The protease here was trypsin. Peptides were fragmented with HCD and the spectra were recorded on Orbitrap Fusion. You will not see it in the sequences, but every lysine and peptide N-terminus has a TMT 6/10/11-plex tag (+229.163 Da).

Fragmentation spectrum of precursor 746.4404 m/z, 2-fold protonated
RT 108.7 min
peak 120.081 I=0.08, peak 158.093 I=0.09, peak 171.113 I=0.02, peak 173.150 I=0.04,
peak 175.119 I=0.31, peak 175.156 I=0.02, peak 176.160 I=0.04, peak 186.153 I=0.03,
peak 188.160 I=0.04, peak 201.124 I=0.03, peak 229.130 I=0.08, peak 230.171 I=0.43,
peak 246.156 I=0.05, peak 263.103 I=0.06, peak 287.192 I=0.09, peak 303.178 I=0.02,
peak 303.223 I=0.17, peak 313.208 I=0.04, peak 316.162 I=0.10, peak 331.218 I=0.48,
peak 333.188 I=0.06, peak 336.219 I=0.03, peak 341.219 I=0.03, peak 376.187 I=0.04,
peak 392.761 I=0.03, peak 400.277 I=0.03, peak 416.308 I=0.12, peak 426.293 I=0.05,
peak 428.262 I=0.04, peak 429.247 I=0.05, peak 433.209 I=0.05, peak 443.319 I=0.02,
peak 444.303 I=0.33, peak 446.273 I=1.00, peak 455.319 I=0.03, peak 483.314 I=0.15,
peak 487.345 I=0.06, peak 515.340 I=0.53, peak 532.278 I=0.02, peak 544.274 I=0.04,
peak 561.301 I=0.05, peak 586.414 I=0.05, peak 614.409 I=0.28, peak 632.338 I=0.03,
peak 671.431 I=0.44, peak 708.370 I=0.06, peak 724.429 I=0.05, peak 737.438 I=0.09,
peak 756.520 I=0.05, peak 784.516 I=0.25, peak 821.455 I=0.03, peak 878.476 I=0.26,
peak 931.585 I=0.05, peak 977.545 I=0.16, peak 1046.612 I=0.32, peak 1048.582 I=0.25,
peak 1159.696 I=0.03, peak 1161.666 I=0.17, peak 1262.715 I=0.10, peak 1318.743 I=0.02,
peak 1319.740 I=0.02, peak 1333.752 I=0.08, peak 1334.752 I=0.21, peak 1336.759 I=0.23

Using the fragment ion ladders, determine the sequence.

From precursor m/z 746.4404 and charge 2+, the neutral mass comes to 1490.866 Da.

y ions in order from the C-terminus, measured from water plus a proton (19.018):
y1 175.119: +156.101 = R
y2 246.156: +71.037 = A
y3 333.188: +87.032 = S
y4 446.273: +113.085 = L/I
y5 561.301: +115.028 = D
y6 708.370: +147.069 = F
y7 821.455: +113.085 = L/I
y8 878.476: +57.021 = G
y9 977.545: +99.069 = V
y10 1048.582: +71.037 = A
y11 1161.666: +113.084 = L/I
MH+ exceeds the last y ion by 330.21, corresponding to T with the terminal +229.16

b-ion ladder, read starting at the N-terminus, from a single proton (1.007):
b1 331.218: +330.211 = T with the terminal +229.16
b2 444.303: +113.085 = L/I
b3 515.340: +71.037 = A
b4 614.409: +99.069 = V
b5 671.431: +57.022 = G
b6 784.516: +113.085 = L/I
b7 931.585: +147.069 = F
b8 1046.612: +115.027 = D
b9 1159.696: +113.084 = L/I
Final b -> MH+ less water: 314.17 = an unassigned stretch

Peptide match TIAVGIFDLSAR; calc. mass 1490.866 Da. Telling L from I takes more than these masses.

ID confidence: near certain, 99%
Labelled peaks: 446.27 is y4 | 515.34 is b3 | 331.22 is b1 | 671.43 is b5 | 230.17 is whole tag | 444.30 is b2 | 1046.61 is b8 | 175.12 is y1 | 614.41 is b4 | 878.48 is y8 | 784.52 is b6 | 1048.58 is y10 | 303.22 is a1 | 1161.67 is y11 | 977.55 is y9 | 416.31 is a2 | 316.16 is y3-NH3 | 737.44 is prec-H2O++ | 158.09 is y1-NH3 | 229.13 is y2-NH3 | 120.08 is F immonium | 333.19 is y3 | 487.35 is a3 | 708.37 is y6 | 263.10 is internal-FD | 756.52 is a6 | 433.21 is internal-GIFD | 429.25 is y4-NH3 | 931.59 is b7 | 561.30 is y5 | 586.41 is a4 | 246.16 is y2 | 426.29 is b2-H2O | 428.26 is y4-H2O | 376.19 is internal-IFD | 544.27 is y5-NH3 | 821.46 is y7 | 201.12 is internal-LS | 341.22 is internal-IAVG | 1159.70 is b9 | 171.11 is internal-AV